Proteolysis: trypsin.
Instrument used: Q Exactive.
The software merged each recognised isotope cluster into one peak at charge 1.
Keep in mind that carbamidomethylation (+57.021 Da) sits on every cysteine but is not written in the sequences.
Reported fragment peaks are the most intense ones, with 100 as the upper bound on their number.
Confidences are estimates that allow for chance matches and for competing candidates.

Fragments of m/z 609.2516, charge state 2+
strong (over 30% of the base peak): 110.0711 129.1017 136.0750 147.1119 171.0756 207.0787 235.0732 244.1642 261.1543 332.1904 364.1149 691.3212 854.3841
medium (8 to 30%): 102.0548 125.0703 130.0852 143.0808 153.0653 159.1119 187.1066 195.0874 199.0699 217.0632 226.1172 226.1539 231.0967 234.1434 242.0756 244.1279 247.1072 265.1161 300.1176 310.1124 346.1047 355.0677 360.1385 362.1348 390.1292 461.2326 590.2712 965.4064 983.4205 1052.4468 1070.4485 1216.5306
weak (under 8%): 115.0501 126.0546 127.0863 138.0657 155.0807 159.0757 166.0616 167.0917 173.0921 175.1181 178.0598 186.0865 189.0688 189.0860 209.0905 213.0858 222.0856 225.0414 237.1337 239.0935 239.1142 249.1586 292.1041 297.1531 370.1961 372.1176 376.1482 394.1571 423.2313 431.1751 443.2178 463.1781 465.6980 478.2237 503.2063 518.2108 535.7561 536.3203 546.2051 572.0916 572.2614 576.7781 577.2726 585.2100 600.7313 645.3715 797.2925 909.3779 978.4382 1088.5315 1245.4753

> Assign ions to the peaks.
147.1119 y1, 261.1543 y2, 332.1904 y3, 461.2326 y4, 590.2712 y5, 691.3212 y6, 854.3841 y7, 983.4205 y8, 1070.4485 y9, 235.0732 b2, 364.1149 b3, 129.1017 y1-H2O, 130.0852 y1-NH3, 244.1279 y2-NH3, 443.2178 y4-H2O, 572.2614 y5-H2O, 965.4064 y8-H2O, 1052.4468 y9-H2O, 171.0756 b2-CH4SO, 217.0632 b2-H2O, 300.1176 b3-CH4SO, 346.1047 b3-H2O, 463.1781 b4-CH4SO, 207.0787 a2, 600.7313 precursor-NH3^2, 186.0865 int AN, 213.0858 int TE-H2O, 231.0967 int TE, 247.1072 int YT-H2O, 265.1161 int YT, 360.1385 int TEE, 376.1482 int EYT-H2O, 394.1571 int EYT, 431.1751 int TEEA, 102.0548 Imm-E, 136.0750 Imm-Y

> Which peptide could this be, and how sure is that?
#1 M(ox)SEYTEEANK | confident